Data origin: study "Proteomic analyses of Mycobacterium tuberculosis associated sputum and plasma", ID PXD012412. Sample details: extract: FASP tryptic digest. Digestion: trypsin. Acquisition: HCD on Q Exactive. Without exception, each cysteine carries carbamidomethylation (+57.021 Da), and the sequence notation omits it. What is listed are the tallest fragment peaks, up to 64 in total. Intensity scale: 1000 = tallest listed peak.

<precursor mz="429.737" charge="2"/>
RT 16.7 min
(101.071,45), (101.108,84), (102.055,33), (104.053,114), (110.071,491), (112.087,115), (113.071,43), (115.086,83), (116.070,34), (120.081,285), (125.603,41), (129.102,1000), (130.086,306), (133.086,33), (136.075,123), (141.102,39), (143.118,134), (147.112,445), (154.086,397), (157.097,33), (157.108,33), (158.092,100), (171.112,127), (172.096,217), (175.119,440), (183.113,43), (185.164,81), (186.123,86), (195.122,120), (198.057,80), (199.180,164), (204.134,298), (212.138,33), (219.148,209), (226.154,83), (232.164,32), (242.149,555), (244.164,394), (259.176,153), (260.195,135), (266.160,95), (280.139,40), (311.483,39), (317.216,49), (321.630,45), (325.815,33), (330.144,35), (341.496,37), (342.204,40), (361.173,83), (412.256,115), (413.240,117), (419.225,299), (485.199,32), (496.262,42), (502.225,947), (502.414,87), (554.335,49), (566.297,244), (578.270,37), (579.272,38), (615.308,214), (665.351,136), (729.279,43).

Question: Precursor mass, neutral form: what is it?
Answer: Subtract 1.00728 from the m/z and multiply the result by 2: 857.459 Da.

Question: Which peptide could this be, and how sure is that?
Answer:
- RTEDLPK (confidence 0.90)

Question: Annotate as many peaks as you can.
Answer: y1 147.112; y2 244.164; b4 502.225; b5 615.308; y1-H2O 129.102; y1-NH3 130.086; y2-H2O 226.154; b4-NH3 485.199; Imm-K 101.108; Imm-E 102.055; Imm-R-NH3 112.087